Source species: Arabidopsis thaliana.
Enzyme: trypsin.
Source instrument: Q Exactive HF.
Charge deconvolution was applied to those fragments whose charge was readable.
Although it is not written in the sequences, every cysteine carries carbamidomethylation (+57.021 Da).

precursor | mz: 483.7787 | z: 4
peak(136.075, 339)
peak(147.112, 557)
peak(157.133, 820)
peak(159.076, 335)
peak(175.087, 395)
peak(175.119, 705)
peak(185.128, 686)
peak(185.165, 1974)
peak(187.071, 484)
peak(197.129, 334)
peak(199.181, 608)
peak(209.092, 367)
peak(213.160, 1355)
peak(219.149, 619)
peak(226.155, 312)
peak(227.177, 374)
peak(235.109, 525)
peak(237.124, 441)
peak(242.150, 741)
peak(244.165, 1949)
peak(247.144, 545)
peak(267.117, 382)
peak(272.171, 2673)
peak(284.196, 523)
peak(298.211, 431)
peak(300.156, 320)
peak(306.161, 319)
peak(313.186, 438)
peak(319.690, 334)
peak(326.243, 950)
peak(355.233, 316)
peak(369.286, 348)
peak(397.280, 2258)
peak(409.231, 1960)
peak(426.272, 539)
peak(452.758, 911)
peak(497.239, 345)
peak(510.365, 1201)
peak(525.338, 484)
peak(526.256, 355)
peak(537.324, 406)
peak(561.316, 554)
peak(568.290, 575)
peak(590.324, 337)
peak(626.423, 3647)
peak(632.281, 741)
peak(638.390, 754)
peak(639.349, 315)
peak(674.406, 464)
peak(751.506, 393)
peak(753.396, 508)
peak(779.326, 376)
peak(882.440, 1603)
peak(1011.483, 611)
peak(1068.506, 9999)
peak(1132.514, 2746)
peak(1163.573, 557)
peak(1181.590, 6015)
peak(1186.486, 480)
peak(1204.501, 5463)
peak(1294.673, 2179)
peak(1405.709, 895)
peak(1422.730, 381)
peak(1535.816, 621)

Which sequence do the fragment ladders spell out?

For the precursor at m/z 483.7787 in charge state 4+, the neutral mass is 1931.086 Da.

Start at 19.018 (water plus a proton) and follow the y series from the C-terminus:
y1 175.119: +156.101 = R
y2 272.171: +97.052 = P
y3 409.231: +137.060 = H
y4 537.324: +128.093 = K
y6 753.396: +216.072 = maybe D + T, or E + S; order not shown
y7 882.440: +129.044 = E
y8 1011.483: +129.043 = E
y9 1068.506: +57.023 = G
y10 1181.590: +113.084 = L/I
y11 1294.673: +113.083 = L/I
y12 1422.730: +128.057 = Q
y13 1535.816: +113.086 = L/I
Interval from the last y ion to the full peptide (MH+): 396.28 = an unread stretch

Stepping through the b ions from the N-terminus, beginning from a proton (1.007):
b2 213.160: +212.153 = maybe L/I + V; order not shown
b3 326.243: +113.083 = L/I
b4 397.280: +71.037 = A
b5 510.365: +113.085 = L/I
b7 751.506: +241.141 = maybe L/I + Q; order not shown

Together the steps give <gap 212.153>LALQLLGEE<gap 216.072>KHPR, with each open stretch written as its mass. Read L as L or I.

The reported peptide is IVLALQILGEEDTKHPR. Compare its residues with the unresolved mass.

212.153 Da is IV, whose residues add up to 212.152.
216.072 Da is DT, whose residues add up to 216.075.
The whole peptide comes to 1931.084 Da, against 1931.086 measured.

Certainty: 0.99
Ions assigned:
157.133: int LA-CO
159.076: int GE-CO
175.119: y1+
185.128: int LA
185.165: a2+
187.071: int GE
199.181: int IL-CO
213.160: b2+
227.177: int IL
242.150: int LQ
272.171: y2+
284.196: int VLA
298.211: int LAL
300.156: int LGE
313.186: int ALQ
319.690: y5++
326.243: b3+
355.233: int LQI
369.286: a4+
397.280: b4+
409.231: y3+
426.272: int LALQ
497.239: y8-H2O++
510.365: b5+
537.324: y4+
751.506: b7+
753.396: y6+
882.440: y7+
1011.483: y8+
1068.506: y9+
1163.573: y10-H2O+
1181.590: y10+
1294.673: y11+
1405.709: y12-NH3+
1422.730: y12+
1535.816: y13+